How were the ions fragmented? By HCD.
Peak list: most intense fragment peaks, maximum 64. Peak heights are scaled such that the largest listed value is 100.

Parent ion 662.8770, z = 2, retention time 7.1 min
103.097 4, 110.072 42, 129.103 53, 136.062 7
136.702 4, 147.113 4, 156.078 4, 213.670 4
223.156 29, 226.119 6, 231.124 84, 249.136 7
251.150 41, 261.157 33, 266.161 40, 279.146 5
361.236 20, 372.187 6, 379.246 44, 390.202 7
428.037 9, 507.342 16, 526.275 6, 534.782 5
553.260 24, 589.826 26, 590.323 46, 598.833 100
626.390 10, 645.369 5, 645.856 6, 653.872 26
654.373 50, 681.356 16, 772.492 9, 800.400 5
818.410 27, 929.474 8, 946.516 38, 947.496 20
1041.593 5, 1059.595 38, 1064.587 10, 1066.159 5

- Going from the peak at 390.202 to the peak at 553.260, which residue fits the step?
  Subtraction gives 163.058, which matches the residue mass of tyrosine (Y) (163.063).

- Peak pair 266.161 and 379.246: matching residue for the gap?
  The gap comes to 113.085. The residue that fits is leucine or isoleucine (L/I), residue mass 113.084.

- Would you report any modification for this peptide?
  No reportable modification.

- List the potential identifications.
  {"KHIKHKYENK": "99%"}

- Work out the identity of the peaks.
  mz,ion
110.072,imm H
129.103,y1-H2O
147.113,y1
223.156,int(HI-CO)
249.136,b2-NH3
251.150,int(HI)
261.157,y2
266.161,b2
361.236,b3-H2O
372.187,y3-H2O
379.246,b3
390.202,y3
507.342,b4
553.260,y4
589.826,b9++
590.323,y9-NH3++
598.833,y9++
626.390,b5-H2O
653.872,parent-H2O++
654.373,parent-NH3++
681.356,y5
772.492,b6
800.400,y6-H2O
818.410,y6
929.474,y7-NH3
946.516,y7
1041.593,y8-H2O
1059.595,y8
1064.587,b8

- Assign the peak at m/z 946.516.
  At m/z 946.516 the ion is y7, which denotes the last 7 residues (KHKYENK), charge 1+.

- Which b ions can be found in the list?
  b2, b3, b4, b6, b8 and b9.

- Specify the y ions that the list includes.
  y1, y2, y3, y4, y5, y6, y7, y8 and y9.